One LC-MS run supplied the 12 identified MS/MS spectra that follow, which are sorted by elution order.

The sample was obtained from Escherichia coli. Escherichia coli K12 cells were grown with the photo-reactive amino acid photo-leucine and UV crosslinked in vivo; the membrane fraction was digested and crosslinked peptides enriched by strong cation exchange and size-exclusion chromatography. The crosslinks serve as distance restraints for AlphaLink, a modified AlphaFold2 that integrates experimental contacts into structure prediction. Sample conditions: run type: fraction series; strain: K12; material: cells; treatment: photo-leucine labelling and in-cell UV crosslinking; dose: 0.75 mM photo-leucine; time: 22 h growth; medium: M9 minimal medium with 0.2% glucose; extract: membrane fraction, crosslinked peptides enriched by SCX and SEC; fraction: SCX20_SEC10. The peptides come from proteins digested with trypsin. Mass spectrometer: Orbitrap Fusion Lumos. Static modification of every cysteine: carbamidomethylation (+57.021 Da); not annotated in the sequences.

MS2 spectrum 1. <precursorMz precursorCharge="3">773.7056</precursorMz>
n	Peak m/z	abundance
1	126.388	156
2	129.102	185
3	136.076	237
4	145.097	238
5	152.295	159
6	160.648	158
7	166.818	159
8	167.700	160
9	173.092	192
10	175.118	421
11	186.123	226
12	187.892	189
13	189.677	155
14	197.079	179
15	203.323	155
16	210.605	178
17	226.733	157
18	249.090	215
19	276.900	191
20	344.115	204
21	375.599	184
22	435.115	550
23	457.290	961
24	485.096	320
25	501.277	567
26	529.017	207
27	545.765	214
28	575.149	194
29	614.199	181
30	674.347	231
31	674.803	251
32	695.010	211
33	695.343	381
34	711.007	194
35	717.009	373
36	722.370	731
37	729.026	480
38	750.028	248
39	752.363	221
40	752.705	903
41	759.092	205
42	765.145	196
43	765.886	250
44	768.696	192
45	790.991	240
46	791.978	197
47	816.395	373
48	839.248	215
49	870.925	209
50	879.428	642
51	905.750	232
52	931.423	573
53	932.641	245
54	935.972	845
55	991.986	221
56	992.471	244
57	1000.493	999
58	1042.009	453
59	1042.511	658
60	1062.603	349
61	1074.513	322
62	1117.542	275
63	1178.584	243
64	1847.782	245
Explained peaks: 145.097 -> a2, 173.092 -> b2, 175.118 -> y1, 501.277 -> y4, 750.028 -> y19+++, 752.363 -> b13++, 816.395 -> y7, 870.925 -> y15-NH3++, 879.428 -> y15++, 931.423 -> y8, 935.972 -> y16++, 991.986 -> y17-NH3++, 1000.493 -> y17++
Call: ATM(+15.99)ELNERLEGKDSNNPTQR (strong)

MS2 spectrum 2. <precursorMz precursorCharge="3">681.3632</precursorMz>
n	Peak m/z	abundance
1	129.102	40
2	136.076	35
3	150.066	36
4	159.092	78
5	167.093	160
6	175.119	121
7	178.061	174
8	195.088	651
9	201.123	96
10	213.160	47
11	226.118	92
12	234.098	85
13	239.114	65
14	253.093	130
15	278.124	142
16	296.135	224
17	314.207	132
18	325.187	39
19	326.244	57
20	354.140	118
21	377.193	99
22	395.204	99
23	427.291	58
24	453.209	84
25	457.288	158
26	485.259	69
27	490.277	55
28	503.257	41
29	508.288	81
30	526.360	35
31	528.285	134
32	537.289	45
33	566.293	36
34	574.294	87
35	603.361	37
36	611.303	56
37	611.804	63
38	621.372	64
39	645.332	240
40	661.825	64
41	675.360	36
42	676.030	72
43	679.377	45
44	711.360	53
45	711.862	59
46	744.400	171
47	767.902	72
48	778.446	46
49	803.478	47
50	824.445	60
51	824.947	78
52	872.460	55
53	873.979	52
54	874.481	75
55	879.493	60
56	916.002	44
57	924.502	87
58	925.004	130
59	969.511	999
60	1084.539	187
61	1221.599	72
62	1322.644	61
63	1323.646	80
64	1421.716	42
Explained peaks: 167.093 -> a2, 175.119 -> y1, 195.088 -> b2, 201.123 -> TV internal, 213.160 -> VI internal, 226.118 -> PQ internal, 239.114 -> HT internal, 253.093 -> HD internal, 278.124 -> b3-H2O, 296.135 -> b3, 314.207 -> TVI internal, 325.187 -> PQV internal, 326.244 -> VII internal, 354.140 -> THD internal, 377.193 -> b4-H2O, 395.204 -> b4, 427.291 -> TVII internal, 453.209 -> VTHD internal, 485.259 -> y9++, 490.277 -> b5-H2O, 503.257 -> y4, 508.288 -> b5, 528.285 -> b10-H2O++, 537.289 -> b10++, 574.294 -> y5, 603.361 -> b6-H2O, 611.303 -> y11++, 611.804 -> y11++ M+1, 621.372 -> b6, 645.332 -> y6, 661.825 -> y12++, 675.360 -> parent-H2O+++, 711.360 -> y13++, 711.862 -> y13++ M+1, 744.400 -> y7, 767.902 -> y14++, 803.478 -> b8-H2O, 824.445 -> y15++, 824.947 -> y15++ M+1, 872.460 -> y8, 873.979 -> y16++, 874.481 -> y16++ M+1, 924.502 -> y17++, 925.004 -> y17++ M+1, 969.511 -> y9, 1084.539 -> y10, 1221.599 -> y11, 1322.644 -> y12, 1323.646 -> y12 M+1, 1421.716 -> y13
Call: GHTVIIVTHDPQVAAQAER (very strong)

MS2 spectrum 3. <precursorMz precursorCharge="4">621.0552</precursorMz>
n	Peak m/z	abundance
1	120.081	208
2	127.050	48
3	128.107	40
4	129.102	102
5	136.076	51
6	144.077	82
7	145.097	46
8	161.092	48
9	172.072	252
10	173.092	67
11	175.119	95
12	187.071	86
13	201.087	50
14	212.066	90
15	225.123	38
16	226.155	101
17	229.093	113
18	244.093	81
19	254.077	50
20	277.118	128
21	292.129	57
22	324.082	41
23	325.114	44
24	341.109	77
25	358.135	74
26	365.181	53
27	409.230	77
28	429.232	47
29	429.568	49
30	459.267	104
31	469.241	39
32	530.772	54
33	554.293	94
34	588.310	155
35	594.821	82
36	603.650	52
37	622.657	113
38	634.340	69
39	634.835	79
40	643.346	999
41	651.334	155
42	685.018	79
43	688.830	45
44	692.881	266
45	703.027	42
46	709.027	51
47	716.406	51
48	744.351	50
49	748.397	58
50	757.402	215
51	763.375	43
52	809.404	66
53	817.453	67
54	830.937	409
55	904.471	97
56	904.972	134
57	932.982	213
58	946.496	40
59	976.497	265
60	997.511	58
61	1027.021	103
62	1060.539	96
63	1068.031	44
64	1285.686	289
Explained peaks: 120.081 -> immonium F, 144.077 -> a2, 145.097 -> AT-CO internal, 172.072 -> b2, 173.092 -> AT internal, 175.119 -> y1, 187.071 -> GE internal, 201.087 -> EA internal, 212.066 -> b3-NH3, 226.155 -> PK internal, 229.093 -> b3, 244.093 -> NE internal, 277.118 -> FE internal, 292.129 -> SGF internal, 341.109 -> b4-NH3, 358.135 -> b4, 409.230 -> y7++, 429.232 -> y11+++, 429.568 -> y11+++ M+1, 459.267 -> y4, 469.241 -> PKNE internal, 530.772 -> y9++, 554.293 -> y14+++, 588.310 -> y5, 594.821 -> y10++, 634.340 -> y11-H2O++, 634.835 -> y11-NH3++, 643.346 -> y11++, 651.334 -> y17+++, 685.018 -> y18+++, 692.881 -> y12++, 716.406 -> y6, 748.397 -> y13-H2O++, 757.402 -> y13++, 817.453 -> y7, 830.937 -> y14++, 904.471 -> y15++, 904.972 -> y15++ M+1, 932.982 -> y16++, 946.496 -> y8, 976.497 -> y17++, 1027.021 -> y18++, 1060.539 -> y9, 1285.686 -> y11
Call: NGGEATSGFFEVPKNETKENGIR (very strong)

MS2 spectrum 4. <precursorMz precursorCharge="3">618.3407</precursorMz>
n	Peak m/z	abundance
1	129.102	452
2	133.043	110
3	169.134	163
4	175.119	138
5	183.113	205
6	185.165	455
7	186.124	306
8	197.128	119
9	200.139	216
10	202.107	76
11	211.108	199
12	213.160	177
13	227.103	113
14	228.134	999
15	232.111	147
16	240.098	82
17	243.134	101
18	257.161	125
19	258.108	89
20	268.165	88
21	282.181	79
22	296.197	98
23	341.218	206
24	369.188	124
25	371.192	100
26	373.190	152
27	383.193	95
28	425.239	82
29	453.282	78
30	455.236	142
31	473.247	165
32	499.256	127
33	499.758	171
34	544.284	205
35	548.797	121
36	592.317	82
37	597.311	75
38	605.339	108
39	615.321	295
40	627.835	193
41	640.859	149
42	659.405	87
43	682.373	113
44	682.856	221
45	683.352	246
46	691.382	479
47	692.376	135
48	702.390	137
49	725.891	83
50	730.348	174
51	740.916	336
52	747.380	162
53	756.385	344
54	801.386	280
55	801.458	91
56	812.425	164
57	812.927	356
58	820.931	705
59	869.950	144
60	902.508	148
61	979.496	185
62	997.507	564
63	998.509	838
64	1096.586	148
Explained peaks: 133.043 -> immonium C(cam), 175.119 -> y1, 185.165 -> a2, 213.160 -> b2, 371.192 -> VAEA internal, 373.190 -> b3, 548.797 -> y10++, 605.339 -> y11++, 640.859 -> y12++, 682.373 -> y13-H2O++, 691.382 -> y13++, 702.390 -> y6, 740.916 -> y14++, 801.458 -> y7, 812.425 -> y15-NH3++, 820.931 -> y15++, 902.508 -> y8, 1096.586 -> y10
Call: VLCVTALGHTVAEAQKR (very strong)

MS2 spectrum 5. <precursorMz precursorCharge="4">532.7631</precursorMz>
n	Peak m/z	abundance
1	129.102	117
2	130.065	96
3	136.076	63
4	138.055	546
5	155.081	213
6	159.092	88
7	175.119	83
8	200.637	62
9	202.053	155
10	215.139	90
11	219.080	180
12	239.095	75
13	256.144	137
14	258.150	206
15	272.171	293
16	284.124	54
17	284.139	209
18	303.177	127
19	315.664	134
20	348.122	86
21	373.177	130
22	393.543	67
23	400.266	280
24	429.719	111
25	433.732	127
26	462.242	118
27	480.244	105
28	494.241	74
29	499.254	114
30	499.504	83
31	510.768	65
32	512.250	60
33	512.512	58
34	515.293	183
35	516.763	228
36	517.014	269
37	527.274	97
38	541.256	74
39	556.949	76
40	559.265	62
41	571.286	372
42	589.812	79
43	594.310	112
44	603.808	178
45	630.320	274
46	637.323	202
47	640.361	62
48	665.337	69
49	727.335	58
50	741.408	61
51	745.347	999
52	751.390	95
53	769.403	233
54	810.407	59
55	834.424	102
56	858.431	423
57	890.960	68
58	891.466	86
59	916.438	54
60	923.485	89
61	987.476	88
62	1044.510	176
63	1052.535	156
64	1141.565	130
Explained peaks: 155.081 -> b2-CH4SO, 159.092 -> immonium W, 175.119 -> y1, 200.637 -> y3++, 219.080 -> b2, 256.144 -> PW-CO internal, 258.150 -> y4++, 272.171 -> y2, 284.124 -> b3-CH4SO, 284.139 -> PW internal, 315.664 -> y5++, 348.122 -> b3, 373.177 -> y6++, 400.266 -> y3, 429.719 -> y7++, 494.241 -> b8++, 512.250 -> PWID internal, 515.293 -> y4, 516.763 -> parent-CH4SO++++, 517.014 -> parent-CH4SO++++ M+1, 527.274 -> LCRP internal, 559.265 -> ELCR internal, 571.286 -> y9++, 594.310 -> y14+++, 630.320 -> y5, 637.323 -> y15+++, 727.335 -> y6-H2O, 745.347 -> y6, 834.424 -> y13++, 858.431 -> y7, 890.960 -> y14++, 891.466 -> y14++ M+1, 987.476 -> b8, 1044.510 -> y8, 1141.565 -> y9
Call: AM(+15.99)ELCRPLPWIDDDKPR (very strong)

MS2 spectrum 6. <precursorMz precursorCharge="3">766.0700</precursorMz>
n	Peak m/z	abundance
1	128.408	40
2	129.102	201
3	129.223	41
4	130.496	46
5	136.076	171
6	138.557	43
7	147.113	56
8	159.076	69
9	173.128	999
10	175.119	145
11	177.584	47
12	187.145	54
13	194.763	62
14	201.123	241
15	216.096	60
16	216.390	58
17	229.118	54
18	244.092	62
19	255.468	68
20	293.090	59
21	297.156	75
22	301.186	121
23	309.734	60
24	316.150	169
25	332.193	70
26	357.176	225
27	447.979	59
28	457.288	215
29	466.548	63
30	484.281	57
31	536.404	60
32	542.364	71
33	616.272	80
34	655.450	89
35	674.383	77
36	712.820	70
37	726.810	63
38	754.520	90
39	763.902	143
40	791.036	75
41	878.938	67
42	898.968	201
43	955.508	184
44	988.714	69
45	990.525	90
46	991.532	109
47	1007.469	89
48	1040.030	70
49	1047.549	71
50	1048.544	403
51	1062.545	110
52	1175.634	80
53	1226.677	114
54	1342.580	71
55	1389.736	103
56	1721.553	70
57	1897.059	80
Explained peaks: 129.102 -> y1-H2O, 136.076 -> immonium Y, 147.113 -> y1, 173.128 -> a2, 201.123 -> b2, 301.186 -> y3, 316.150 -> b3, 357.176 -> DALG internal, 542.364 -> y5, 655.450 -> y6, 754.520 -> y7, 763.902 -> y13++, 898.968 -> y16++, 955.508 -> y17++, 1040.030 -> y19-NH3++, 1048.544 -> y19++, 1226.677 -> y11, 1389.736 -> y12
Call: TVDALGNVHYDDNQVILKGPK (very strong)

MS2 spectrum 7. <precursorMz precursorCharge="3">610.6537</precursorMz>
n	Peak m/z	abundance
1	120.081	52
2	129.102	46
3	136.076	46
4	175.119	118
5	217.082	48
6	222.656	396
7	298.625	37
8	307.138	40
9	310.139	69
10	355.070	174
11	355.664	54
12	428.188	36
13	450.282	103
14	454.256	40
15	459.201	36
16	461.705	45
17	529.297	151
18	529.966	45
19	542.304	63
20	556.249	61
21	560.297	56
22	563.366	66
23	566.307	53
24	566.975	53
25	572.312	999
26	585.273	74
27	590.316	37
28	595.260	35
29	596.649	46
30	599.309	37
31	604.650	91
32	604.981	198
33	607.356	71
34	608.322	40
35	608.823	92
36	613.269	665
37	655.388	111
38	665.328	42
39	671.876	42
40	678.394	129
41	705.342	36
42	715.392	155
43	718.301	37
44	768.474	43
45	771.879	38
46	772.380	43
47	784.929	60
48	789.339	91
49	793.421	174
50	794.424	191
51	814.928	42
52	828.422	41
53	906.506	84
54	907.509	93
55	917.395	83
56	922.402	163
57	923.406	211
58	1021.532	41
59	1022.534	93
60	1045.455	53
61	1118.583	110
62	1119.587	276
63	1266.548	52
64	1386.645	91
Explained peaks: 175.119 -> y1, 217.082 -> a2, 222.656 -> y3++, 459.201 -> b8++, 529.297 -> y13+++, 542.304 -> y4-NH3, 572.312 -> y14+++, 604.650 -> parent-H2O+++, 604.981 -> parent-NH3+++, 607.356 -> y10++, 655.388 -> y5-NH3, 671.876 -> y11++, 715.392 -> y12++, 718.301 -> b6, 768.474 -> y6-NH3, 771.879 -> b13++, 772.380 -> b13++ M+1, 784.929 -> y13-NH3++, 789.339 -> b7, 828.422 -> b14++, 917.395 -> b8, 1045.455 -> b9, 1386.645 -> b12
Call: DERSETAQQIIDRLR (very strong)

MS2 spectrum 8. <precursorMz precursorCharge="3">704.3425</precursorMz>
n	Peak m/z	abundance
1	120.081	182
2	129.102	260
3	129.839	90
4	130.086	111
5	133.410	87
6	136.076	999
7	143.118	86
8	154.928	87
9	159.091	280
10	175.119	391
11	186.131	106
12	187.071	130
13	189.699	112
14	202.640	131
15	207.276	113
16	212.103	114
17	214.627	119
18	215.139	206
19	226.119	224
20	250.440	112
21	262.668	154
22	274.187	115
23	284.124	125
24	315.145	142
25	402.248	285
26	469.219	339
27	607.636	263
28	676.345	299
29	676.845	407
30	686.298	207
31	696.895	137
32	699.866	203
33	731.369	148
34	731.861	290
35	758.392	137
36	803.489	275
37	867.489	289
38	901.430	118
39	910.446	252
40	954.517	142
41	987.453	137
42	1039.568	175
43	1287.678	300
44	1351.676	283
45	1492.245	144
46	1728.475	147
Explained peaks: 136.076 -> immonium Y, 159.091 -> immonium W, 175.119 -> y1, 262.668 -> y4++, 274.187 -> y2, 284.124 -> PDA internal, 469.219 -> PGWQ internal, 676.345 -> y12++, 676.845 -> y12++ M+1, 731.369 -> y13-H2O++, 731.861 -> y13-NH3++, 803.489 -> y7-CH4SO, 867.489 -> y7, 910.446 -> y16++, 954.517 -> y8, 1287.678 -> y12-CH4SO, 1351.676 -> y12
Call: GAYPGWQPDANSPVM(+15.99)HLVR (strong)

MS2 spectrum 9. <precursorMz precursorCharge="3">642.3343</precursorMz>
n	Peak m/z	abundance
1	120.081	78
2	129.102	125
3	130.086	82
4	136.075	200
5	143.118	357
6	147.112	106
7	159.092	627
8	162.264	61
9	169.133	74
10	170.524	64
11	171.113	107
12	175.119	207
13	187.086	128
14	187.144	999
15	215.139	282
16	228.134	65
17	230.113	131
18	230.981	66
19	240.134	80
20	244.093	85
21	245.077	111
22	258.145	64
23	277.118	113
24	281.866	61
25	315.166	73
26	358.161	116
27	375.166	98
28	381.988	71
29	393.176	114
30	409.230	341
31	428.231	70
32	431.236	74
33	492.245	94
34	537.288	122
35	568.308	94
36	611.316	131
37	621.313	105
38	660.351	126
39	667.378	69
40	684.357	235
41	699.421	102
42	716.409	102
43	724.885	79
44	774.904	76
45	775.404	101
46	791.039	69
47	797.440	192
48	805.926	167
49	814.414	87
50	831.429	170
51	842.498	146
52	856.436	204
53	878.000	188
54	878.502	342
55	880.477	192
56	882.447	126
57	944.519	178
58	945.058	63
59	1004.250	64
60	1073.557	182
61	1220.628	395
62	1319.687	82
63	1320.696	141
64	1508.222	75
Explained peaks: 120.081 -> immonium F, 159.092 -> immonium W, 175.119 -> y1, 409.230 -> y3, 537.288 -> y4, 568.308 -> PDKNL internal, 621.313 -> b11++, 667.378 -> PDKNLV internal, 684.357 -> y5, 797.440 -> y6, 805.926 -> y13++, 880.477 -> y7-CH4SO, 882.447 -> b8
Call: AGWPDKNLVM(+15.99)LFQPHR (strong)
Looks chimeric with: TIYTQVFEIDNGIEKR (3+, m/z 642.67): 215.139 -> b2, 716.409 -> y6, 831.429 -> y7, 944.519 -> y8, 1073.557 -> y9, 1220.628 -> y10, 1319.687 -> y11

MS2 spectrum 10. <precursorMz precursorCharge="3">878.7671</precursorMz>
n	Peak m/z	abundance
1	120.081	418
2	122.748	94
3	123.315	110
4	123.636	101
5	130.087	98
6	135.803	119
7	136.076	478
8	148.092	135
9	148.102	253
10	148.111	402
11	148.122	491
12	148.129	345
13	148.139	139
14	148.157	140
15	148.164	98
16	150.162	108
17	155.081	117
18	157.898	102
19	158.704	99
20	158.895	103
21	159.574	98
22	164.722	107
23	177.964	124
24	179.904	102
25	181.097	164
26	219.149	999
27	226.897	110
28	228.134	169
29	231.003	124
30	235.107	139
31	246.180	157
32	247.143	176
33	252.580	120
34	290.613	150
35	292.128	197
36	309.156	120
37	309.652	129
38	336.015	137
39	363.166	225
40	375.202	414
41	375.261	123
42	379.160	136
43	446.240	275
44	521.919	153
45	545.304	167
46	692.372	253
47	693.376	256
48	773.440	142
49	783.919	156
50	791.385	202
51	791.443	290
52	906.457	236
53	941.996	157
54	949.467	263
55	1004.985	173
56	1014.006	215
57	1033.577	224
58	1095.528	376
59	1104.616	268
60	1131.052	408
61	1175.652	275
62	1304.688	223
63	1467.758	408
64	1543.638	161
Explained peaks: 120.081 -> immonium F, 130.087 -> y1-NH3, 136.076 -> immonium Y, 219.149 -> a2, 228.134 -> VQ internal, 235.107 -> AY internal, 246.180 -> y2, 247.143 -> b2, 292.128 -> YQ internal, 363.166 -> QAY internal, 375.202 -> b3, 379.160 -> YQS internal, 446.240 -> b4, 545.304 -> y6, 692.372 -> y7, 783.919 -> y15++, 791.443 -> y8, 949.467 -> y18++, 1004.985 -> y19-NH3++, 1033.577 -> y10, 1104.616 -> y11, 1175.652 -> y12, 1304.688 -> y13, 1467.758 -> y14
Call: FVQAYQSDEVYEAANKVFNGGAVK (very strong)

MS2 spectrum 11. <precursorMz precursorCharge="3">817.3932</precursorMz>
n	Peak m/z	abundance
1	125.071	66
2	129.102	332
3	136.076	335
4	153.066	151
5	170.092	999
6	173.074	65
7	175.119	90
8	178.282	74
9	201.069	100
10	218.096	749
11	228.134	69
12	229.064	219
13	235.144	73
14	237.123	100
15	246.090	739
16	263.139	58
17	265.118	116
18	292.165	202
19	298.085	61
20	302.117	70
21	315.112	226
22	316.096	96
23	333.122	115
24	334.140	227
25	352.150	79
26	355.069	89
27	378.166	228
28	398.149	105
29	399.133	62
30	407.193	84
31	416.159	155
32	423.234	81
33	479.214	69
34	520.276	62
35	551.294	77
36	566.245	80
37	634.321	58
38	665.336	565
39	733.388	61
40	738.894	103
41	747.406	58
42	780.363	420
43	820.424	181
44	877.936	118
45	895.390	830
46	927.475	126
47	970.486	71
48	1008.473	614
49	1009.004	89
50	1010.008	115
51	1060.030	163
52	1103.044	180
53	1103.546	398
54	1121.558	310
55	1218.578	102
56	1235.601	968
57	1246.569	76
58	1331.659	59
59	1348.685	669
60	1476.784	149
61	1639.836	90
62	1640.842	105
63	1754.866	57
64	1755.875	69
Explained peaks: 136.076 -> immonium Y, 175.119 -> y1, 218.096 -> a2, 228.134 -> IN internal, 229.064 -> b2-NH3, 235.144 -> YV-CO internal, 237.123 -> TY-CO internal, 246.090 -> b2, 263.139 -> YV internal, 265.118 -> TY internal, 292.165 -> YK internal, 315.112 -> b3-H2O, 316.096 -> b3-NH3, 333.122 -> b3, 334.140 -> STY-H2O internal, 352.150 -> STY internal, 378.166 -> YVD internal, 407.193 -> DYK internal, 416.159 -> b4-H2O, 423.234 -> y3, 479.214 -> TYVD internal, 520.276 -> DYKI internal, 551.294 -> y4, 665.336 -> y5, 738.894 -> y12++, 780.363 -> y6, 820.424 -> y13++, 877.936 -> y14++, 895.390 -> y7, 927.475 -> y15++, 1008.473 -> y8, 1009.004 -> y16++, 1103.044 -> y18++, 1103.546 -> y9-H2O, 1121.558 -> y9, 1218.578 -> y10-NH3, 1235.601 -> y10, 1331.659 -> y11-NH3, 1348.685 -> y11, 1476.784 -> y12, 1639.836 -> y13, 1640.842 -> y13 M+1, 1754.866 -> y14, 1755.875 -> y14 M+1
Call: NMSTYVDYKINLLDDNQFTR (very strong)

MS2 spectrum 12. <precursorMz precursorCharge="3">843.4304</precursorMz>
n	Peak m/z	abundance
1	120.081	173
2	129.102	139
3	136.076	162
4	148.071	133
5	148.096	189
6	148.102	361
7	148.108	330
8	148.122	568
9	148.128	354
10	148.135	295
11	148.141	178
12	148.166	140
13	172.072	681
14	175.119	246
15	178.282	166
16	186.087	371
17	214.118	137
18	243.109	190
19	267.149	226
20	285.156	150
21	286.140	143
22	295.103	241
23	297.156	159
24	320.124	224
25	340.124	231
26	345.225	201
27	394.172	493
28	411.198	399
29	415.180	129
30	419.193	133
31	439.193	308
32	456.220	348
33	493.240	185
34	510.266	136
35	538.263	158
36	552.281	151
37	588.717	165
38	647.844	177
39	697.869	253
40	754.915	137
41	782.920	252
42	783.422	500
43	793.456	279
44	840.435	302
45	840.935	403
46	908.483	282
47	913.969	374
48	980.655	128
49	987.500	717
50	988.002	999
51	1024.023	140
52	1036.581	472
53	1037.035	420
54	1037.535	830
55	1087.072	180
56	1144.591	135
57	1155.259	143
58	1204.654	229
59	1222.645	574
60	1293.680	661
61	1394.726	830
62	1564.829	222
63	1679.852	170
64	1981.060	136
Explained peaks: 120.081 -> immonium F, 172.072 -> b2, 175.119 -> y1, 186.087 -> NA internal, 214.118 -> NV internal, 243.109 -> b3, 285.156 -> ANV internal, 286.140 -> DGI internal, 320.124 -> FDG internal, 340.124 -> b4-NH3, 345.225 -> y3, 439.193 -> b5-NH3, 456.220 -> b5, 538.263 -> b6-NH3, 697.869 -> y13++, 782.920 -> y15++, 793.456 -> y7, 840.435 -> y16++, 840.935 -> y16++ M+1, 908.483 -> y8, 913.969 -> y17++, 987.500 -> y18++, 988.002 -> y18++ M+1, 1036.581 -> y9, 1037.035 -> y19++, 1037.535 -> y19++ M+1, 1222.645 -> y11, 1293.680 -> y12, 1394.726 -> y13, 1564.829 -> y15, 1679.852 -> y16
Call: GNANVVFFDGITAGEKDFSTLVAR (very strong)